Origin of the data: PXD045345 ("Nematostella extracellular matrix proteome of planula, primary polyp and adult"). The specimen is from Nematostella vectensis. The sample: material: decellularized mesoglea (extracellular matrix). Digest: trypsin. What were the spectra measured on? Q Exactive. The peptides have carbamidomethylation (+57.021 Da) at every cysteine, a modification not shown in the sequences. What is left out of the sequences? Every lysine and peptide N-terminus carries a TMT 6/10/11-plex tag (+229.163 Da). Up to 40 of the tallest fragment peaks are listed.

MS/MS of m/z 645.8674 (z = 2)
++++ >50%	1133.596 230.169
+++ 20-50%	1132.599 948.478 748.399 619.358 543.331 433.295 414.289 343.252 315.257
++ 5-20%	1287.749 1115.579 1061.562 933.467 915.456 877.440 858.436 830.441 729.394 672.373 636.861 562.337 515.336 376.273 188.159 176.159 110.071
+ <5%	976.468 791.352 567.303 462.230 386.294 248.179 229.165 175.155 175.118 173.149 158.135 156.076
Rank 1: LAEEGEGK
Estimated probability: 0.99
Modified residues: only the fixed ones | Calculated mass: 1289.7233 Da | Share of listed intensity explained: 66% | Backbone bonds with an ion: 7 of 7 | Species: Nematostella vectensis | Measured neutral mass: 1289.720 Da | Residues the ladder does not order: none
Explained peaks: 230.169 is tag ion, 343.252 is b1, 948.478 is y7, 433.295 is y2, 619.358 is y4, 315.257 is a1, 543.331 is b3, 414.289 is b2, 748.399 is y5, 672.373 is b4, 877.440 is y6, 858.436 is b6, 636.861 is p-H2O^2+, 376.273 is y1, 729.394 is b5, 515.336 is a3, 915.456 is b7, 830.441 is a6, 562.337 is y3, 386.294 is a2